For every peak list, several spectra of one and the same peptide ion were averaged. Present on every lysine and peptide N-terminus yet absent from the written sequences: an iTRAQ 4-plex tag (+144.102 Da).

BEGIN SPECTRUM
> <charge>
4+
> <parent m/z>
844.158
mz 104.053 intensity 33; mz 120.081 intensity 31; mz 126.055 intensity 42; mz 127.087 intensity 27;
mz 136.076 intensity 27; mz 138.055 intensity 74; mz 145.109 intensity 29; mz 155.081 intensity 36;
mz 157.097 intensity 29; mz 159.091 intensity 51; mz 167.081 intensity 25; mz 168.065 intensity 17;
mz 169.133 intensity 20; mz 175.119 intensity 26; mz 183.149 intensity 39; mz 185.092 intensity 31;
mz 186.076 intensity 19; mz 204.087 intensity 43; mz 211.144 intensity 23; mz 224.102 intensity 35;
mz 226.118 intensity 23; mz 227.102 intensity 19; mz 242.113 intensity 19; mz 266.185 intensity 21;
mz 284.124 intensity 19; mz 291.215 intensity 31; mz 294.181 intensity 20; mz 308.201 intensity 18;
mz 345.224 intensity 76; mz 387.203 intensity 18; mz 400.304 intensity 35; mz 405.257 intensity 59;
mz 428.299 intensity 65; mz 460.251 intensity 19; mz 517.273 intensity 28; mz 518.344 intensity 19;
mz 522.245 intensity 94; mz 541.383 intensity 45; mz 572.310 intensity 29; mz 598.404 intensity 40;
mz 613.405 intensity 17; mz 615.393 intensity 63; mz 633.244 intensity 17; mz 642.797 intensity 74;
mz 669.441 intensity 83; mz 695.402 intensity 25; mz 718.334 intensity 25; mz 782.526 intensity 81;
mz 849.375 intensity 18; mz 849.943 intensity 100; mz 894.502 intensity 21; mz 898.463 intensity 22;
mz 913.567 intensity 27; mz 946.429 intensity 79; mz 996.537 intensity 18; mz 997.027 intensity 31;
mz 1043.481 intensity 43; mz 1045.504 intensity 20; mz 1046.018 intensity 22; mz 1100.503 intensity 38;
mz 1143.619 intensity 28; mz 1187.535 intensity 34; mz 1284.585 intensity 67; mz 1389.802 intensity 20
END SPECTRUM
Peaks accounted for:
m/z 175.119: y_1 +R
m/z 345.224: y_3 +GL
m/z 460.251: y_4 +D
m/z 718.334: y_6 +EE
m/z 849.375: y_7 +M
m/z 946.429: y_8 +P
m/z 1043.481: y_9 +P
m/z 522.245: y_9(2+)
m/z 1100.503: y_10 +G
m/z 1187.535: y_11 +S
m/z 1284.585: y_12 +P
m/z 642.797: y_12(2+)
m/z 428.299: b_3 +LGL
m/z 541.383: b_4 +L
m/z 598.404: b_5 +G
m/z 669.441: b_6 +A
m/z 782.526: b_7 +L
m/z 913.567: b_8 +M
m/z 849.943: b_16-H3PO4(2+)
m/z 898.463: b_17-H3PO4(2+)
m/z 996.537: b_19-H3PO4(2+)
m/z 400.304: a_3
m/z 127.087: GP-CO internal
m/z 155.081: GP internal
m/z 157.097: PS-CO internal
m/z 167.081: PS-H2O internal
m/z 185.092: PS internal
m/z 224.102: PSG-H2O internal
m/z 242.113: PSG internal
m/z 294.181: PPV internal
m/z 387.203: ALMA internal
m/z 104.053: immonium M
m/z 145.109: whole tag
m/z 997.027: b_19-H3PO4(2+) isotope
Best match: LGLLGALMAEDGMRGS[Phospho]PPVPSGPPMEEDGLR
Probability correct: 99%
PTMs: phosphorylation on S16; Formula: C138[13C]3H234N38[15N]O48PS3; Monoisotopic mass: 3372.6039 Da; Share of listed intensity explained: 62%; Protein match: Sentrin-specific protease 3 (Senp3, Q9EP97); Organism: Mus musculus

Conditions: The biological material was derived from Mus musculus. The technique used to fragment the peptides was HCD.